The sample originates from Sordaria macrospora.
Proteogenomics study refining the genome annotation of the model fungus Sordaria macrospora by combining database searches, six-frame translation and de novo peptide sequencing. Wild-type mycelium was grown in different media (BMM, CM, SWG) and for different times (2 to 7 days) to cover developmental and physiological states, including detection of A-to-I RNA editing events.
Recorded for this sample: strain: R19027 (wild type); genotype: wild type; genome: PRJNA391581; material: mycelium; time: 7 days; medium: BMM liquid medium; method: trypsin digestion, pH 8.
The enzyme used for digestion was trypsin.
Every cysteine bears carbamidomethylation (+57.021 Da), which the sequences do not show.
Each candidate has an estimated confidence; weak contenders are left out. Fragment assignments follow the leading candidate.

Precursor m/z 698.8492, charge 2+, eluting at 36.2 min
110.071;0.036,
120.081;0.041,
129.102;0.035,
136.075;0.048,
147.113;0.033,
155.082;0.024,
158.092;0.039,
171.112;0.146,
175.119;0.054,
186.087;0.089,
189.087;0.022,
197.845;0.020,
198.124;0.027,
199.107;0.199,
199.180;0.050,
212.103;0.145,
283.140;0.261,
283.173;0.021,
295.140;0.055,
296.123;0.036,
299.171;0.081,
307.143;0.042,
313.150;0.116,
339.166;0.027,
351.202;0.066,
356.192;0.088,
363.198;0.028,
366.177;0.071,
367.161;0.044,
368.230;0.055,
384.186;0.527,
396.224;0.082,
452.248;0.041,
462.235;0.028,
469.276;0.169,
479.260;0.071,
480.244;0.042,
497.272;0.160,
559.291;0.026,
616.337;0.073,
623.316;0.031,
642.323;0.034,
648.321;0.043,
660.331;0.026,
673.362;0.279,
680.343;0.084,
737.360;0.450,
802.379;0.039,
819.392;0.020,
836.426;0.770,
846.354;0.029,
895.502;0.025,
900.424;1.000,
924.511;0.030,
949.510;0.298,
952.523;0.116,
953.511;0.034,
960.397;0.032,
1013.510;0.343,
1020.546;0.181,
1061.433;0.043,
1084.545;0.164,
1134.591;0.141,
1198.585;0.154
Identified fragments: imm. Y (136.075), y1-NH3 (158.092), a2 (171.112), y1 (175.119), internal NA (186.087), internal ST (189.087), b2 (199.107), internal PN (212.103), internal PNA (283.140), b3-H2O (295.140), b3-NH3 (296.123), internal NAI (299.171), b3 (313.150), a4 (356.192), y3 (363.198), b4-H2O (366.177), b4-NH3 (367.161), b4 (384.186), internal PNAI (396.224), internal NAIY (462.235), a5 (469.276), b5-H2O (479.260), b5-NH3 (480.244), b5 (497.272), y6-CH4SO (616.337), y5 (623.316), b6-H2O (642.323), y12²⁺ (648.321), b6 (660.331), y7-CH4SO (673.362), y6 (680.343), y7 (737.360), y8-CH4SO (836.426), y8 (900.424), y9-CH4SO (949.510), y9 (1013.510), y10-CH4SO (1020.546), y10 (1084.545), y11-CH4SO (1134.591), y11 (1198.585)
Rank 1: TPNAIYGGLM(+15.99)STR (99%)
Elemental formula: C59H97N17O20S; Monoisotopic mass: 1395.6816 Da; Matched intensity: 88%; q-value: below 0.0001; From protein: Uncharacterized protein (SMACR_00505, A0A8S9A0Y1); Position in protein: 94-106